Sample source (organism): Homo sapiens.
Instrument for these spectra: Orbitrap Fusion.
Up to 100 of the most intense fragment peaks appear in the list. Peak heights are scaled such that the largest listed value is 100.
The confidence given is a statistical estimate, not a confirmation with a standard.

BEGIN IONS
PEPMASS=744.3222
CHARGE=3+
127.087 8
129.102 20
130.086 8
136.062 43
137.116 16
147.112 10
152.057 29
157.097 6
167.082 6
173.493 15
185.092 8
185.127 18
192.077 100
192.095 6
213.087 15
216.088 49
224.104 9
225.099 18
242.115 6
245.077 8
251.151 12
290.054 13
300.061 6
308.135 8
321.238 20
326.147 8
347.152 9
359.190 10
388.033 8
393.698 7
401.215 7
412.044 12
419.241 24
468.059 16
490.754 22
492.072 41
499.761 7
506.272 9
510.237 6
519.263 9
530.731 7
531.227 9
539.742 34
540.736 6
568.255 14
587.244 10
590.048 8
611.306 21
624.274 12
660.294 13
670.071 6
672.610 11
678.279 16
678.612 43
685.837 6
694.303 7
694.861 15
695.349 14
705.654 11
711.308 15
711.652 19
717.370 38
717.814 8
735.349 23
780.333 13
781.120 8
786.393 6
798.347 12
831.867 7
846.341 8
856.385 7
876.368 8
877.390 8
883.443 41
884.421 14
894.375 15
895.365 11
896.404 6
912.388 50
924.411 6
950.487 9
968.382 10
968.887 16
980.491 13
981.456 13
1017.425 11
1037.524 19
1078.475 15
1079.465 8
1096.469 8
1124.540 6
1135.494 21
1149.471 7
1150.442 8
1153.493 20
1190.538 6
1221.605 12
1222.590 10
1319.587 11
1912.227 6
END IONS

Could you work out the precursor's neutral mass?
2229.945 Da, which is the difference m/z − 1.00728 multiplied by 3.

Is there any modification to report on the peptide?
Yes. Present: phosphorylation on S15 and a heavy SILAC label on R21.

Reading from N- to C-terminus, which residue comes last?
R, that is, arginine.

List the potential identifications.
HSTPSNSSNPSGPPS(ph)PNSPHR(+10) - 99%

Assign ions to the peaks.
157.097 [int PS-CO], 167.082 [int PS-H2O], 185.092 [int PS], 185.127 [y1], 224.104 [int PSG-H2O], 225.099 [b2], 242.115 [int PSG], 308.135 [b3-H2O], 326.147 [b3], 347.152 [b7-H2O++], 359.190 [y6++], 393.698 [y7-H3PO4++], 419.241 [y3], 490.754 [y9-H3PO4++], 506.272 [y4], 510.237 [b5], 519.263 [y10-H3PO4++], 530.731 [y9-H2O++], 531.227 [y9-NH3++], 539.742 [y9++], 568.255 [y10++], 587.244 [int PSNSSN], 611.306 [y12-H3PO4++], 624.274 [b6], 660.294 [y12++], 711.308 [b7], 717.370 [y6], 780.333 [b8-H2O], 786.393 [y7-H3PO4], 798.347 [b8], 883.443 [y8-H3PO4], 894.375 [b9-H2O], 895.365 [b9-NH3], 912.388 [b9], 980.491 [y9-H3PO4], 1037.524 [y10-H3PO4], 1078.475 [y9], 1079.465 [y9 13C], 1096.469 [b11], 1124.540 [y11-H3PO4], 1135.494 [y10], 1153.493 [b12], 1221.605 [y12-H3PO4], 1222.590 [y12-H3PO4 13C], 1319.587 [y12]

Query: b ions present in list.
b2, b3, b5, b6, b7, b8, b9, b11 and b12.

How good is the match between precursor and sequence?
Expected m/z 744.3215; deviation +0.9 ppm.

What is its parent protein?
Serine/threonine-protein kinase MRCK beta (CDC42BPB, Q9Y5S2), residues 1676 to 1696.

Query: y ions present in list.
y1, y3, y4, y6, y9, y10 and y12.